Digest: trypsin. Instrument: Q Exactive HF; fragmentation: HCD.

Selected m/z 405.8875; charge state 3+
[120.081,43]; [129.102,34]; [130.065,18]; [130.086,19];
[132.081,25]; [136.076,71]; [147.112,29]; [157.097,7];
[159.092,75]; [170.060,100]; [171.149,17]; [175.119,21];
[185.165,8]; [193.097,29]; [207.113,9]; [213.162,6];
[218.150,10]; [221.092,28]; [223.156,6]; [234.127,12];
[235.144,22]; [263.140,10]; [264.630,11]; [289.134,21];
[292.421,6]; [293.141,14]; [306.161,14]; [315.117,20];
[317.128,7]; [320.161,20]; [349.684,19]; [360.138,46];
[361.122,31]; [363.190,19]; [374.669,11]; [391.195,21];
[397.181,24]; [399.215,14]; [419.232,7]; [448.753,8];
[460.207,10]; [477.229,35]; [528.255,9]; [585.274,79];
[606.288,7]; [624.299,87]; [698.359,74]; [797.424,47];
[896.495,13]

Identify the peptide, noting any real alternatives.
  VGYVVLGHSER 0.99

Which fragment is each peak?
a2 129.102 | imm Y 136.076 | b2 157.097 | y1 175.119 | y4²⁺ 264.630 | y5²⁺ 293.141 | b3 320.161 | y6²⁺ 349.684 | y3 391.195 | y7²⁺ 399.215 | b4 419.232 | y8²⁺ 448.753 | y4 528.255 | y5 585.274 | y6 698.359 | y7 797.424 | y8 896.495

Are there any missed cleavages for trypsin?
None present.

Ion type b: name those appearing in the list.
b2, b3 and b4.